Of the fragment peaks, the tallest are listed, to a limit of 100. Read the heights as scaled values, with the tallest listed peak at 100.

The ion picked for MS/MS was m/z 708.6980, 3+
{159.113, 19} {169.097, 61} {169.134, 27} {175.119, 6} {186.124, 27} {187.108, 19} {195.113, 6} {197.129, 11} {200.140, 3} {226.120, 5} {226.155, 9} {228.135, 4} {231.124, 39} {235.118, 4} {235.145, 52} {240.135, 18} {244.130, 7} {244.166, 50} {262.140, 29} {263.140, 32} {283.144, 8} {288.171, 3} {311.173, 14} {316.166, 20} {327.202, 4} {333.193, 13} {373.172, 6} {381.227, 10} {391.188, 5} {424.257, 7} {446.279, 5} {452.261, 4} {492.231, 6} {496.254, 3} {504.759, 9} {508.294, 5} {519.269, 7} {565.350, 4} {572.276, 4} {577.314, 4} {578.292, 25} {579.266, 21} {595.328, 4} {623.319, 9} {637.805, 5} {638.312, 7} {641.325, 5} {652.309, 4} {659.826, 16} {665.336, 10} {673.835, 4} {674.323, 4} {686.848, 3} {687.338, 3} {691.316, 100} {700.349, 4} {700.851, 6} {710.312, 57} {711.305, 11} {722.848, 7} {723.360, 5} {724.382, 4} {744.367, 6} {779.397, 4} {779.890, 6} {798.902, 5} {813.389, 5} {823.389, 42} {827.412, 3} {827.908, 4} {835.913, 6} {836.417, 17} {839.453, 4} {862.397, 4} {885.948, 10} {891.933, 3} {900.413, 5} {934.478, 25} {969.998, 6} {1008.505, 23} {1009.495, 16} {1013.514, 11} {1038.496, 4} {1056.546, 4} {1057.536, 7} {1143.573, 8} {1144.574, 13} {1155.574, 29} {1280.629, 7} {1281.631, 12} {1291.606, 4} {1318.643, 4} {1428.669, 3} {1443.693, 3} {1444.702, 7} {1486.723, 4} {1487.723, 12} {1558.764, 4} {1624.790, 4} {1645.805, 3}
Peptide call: VSAPVNLYHSHD[-18.0106]AWLAHPK
Conf.: fair, 75%
Other contenders: VSAPVNLYHS[-18.0106]HDAWLAHPK (speculative, 10%)
Source protein: Egg-specific protein (693022, Q17219); Protein positions: 490-508; Protein's organism: Bombyx mori
Peaks accounted for (top candidate):
159.11,a2
169.10,b2-H2O
187.11,b2
226.16,y2-H2O
240.14,b3-H2O
244.17,y2
381.23,y3
452.26,y4
565.35,y5
687.34,b13^2
827.41,y14-NH3^2
827.91,b15-H2O^2
835.91,y14^2
1056.55,y9
1143.57,y10
1280.63,y11
1443.69,y12

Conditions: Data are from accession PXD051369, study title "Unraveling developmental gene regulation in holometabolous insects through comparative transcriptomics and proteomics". Organism: Bombyx mori. Experimental condition: material: whole animal; time: egg, freshly laid (white); stage: egg. Digestion protease: trypsin. These are HCD spectra acquired on Orbitrap Exploris 480.